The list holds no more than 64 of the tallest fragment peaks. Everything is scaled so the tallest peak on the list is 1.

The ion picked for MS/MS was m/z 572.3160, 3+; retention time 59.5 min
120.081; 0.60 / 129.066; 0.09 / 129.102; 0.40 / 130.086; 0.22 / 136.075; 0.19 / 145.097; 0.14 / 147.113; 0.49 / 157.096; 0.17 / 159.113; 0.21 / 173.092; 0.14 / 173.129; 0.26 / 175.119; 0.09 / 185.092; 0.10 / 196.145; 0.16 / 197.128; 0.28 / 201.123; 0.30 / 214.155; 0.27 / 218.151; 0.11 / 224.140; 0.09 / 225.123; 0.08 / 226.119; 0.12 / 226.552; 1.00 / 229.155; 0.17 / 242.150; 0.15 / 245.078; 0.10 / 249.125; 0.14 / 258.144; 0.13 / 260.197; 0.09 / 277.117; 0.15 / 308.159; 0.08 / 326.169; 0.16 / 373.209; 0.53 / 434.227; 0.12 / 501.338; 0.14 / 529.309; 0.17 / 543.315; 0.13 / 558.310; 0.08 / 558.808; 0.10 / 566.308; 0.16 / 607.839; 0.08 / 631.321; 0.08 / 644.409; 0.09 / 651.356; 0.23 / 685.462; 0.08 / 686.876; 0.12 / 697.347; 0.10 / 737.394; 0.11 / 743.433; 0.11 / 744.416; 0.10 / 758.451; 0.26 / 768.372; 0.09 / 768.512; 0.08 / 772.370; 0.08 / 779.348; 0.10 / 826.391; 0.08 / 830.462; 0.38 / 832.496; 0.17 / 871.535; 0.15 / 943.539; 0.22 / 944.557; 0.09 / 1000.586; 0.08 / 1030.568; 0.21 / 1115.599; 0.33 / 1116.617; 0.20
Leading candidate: QLTASVDELNLRVEK, probability 99%
Modifications: none | Elemental formula: C73H127N21O26 | Error: +0.0 ppm | Explained intensity: 34% | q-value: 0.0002 | Source protein: Alanyl-tRNA editing protein (CBS1_02355, A0ABX5QUK8) | Order not shown by the fragments: Q1-L2, L11-E14
Ion assignments:
  129.102 y(1)-H2O
  130.086 y(1)-NH3
  147.113 y(1)
  214.155 a(2)
  224.140 b(2)-H2O
  225.123 b(2)-NH3
  242.150 b(2)
  258.144 y(2)-H2O
  326.169 b(3)-NH3
  558.310 y(9)^2
  558.808 y(9)^2 13C
  566.308 prec-H2O^3
  607.839 y(10)^2
  644.409 y(5)
  651.356 y(11)^2
  686.876 y(12)^2
  697.347 b(7)-H2O
  737.394 y(13)^2
  758.451 y(6)
  826.391 b(8)-H2O
  871.535 y(7)
  1000.586 y(8)
  1115.599 y(9)
Probable co-eluting peptide: ISISTVGIPEK (2+, m/z 572.33): b(2) 201.123, y(3) 373.209, y(5) 543.315, y(7) 743.433, y(8) 830.462, y(9) 943.539

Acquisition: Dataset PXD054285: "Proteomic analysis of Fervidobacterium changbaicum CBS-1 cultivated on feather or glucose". The sample was obtained from Fervidobacterium changbaicum. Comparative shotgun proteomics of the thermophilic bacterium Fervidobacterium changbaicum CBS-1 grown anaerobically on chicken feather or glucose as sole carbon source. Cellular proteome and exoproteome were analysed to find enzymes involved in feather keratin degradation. Recorded for this sample: strain: CBS-1; genome: CP026721. Protease used: trypsin. Acquisition was done on Orbitrap Exploris 480.